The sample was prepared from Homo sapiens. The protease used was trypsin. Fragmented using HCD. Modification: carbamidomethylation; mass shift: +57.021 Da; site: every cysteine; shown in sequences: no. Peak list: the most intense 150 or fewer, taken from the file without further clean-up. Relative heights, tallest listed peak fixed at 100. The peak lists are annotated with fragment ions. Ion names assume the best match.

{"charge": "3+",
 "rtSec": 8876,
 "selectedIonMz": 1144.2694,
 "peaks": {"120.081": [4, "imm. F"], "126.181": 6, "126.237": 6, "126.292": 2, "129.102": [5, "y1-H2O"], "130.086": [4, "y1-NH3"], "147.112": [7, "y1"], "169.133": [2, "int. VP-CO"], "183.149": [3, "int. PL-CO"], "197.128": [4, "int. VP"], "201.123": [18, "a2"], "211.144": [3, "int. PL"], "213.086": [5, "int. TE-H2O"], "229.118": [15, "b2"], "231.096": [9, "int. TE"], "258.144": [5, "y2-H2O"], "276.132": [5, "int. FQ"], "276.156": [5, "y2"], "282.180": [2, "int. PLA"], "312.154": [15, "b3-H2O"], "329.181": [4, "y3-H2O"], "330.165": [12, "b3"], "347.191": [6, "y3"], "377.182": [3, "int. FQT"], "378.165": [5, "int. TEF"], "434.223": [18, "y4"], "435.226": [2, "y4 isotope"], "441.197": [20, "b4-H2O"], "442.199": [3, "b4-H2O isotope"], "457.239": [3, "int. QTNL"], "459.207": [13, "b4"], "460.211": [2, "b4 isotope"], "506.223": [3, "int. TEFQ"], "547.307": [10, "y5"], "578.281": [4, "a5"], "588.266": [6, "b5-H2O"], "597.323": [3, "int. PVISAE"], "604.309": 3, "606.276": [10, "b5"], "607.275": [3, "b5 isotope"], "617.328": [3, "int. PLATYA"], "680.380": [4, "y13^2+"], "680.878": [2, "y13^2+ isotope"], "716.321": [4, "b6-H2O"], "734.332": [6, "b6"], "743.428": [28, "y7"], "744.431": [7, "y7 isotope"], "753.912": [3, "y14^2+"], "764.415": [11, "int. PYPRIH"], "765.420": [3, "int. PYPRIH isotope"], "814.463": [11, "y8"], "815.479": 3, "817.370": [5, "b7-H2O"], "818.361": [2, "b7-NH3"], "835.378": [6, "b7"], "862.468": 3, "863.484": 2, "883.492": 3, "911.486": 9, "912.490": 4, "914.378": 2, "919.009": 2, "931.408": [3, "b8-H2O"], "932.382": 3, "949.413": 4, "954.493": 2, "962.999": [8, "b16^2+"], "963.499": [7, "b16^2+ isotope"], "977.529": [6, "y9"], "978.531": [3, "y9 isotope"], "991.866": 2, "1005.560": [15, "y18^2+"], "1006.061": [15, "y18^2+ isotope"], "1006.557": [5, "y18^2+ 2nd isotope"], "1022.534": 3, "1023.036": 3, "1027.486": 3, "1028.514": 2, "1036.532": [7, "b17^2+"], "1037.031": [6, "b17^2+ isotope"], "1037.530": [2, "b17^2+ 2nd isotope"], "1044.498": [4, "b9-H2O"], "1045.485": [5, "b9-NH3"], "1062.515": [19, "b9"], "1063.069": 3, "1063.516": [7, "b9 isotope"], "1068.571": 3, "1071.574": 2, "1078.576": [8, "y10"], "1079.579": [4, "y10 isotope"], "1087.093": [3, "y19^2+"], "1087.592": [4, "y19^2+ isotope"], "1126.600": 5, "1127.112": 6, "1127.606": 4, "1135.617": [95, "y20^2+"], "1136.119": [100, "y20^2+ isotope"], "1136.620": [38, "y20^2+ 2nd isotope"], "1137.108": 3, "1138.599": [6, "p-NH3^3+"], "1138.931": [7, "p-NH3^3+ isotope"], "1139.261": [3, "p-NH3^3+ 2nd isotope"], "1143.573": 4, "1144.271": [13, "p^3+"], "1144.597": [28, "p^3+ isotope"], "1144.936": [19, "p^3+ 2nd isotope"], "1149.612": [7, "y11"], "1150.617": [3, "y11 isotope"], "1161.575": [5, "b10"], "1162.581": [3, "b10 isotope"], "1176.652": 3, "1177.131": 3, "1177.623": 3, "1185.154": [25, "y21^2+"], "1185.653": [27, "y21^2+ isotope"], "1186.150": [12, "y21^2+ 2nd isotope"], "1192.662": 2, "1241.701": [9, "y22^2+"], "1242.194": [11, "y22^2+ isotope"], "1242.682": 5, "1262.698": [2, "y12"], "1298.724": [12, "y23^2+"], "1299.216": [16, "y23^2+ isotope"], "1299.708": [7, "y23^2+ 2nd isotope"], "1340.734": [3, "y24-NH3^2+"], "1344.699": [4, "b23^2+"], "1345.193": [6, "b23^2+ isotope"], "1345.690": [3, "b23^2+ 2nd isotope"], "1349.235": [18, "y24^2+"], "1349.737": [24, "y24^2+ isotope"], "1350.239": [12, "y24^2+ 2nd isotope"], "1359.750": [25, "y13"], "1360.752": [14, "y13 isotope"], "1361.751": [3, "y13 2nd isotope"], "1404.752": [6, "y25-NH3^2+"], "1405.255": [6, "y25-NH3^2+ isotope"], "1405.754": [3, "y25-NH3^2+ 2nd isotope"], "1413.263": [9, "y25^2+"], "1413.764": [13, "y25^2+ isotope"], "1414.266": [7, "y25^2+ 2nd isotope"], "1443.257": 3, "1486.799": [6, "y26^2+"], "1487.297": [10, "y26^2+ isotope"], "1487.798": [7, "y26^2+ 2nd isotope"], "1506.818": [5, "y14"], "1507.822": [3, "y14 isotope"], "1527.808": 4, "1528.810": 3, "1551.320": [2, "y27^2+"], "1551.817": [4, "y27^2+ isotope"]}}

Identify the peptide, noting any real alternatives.
DLTEFQTNLVPYPRIHFPLATYAPVISAEK
Confidence: 99%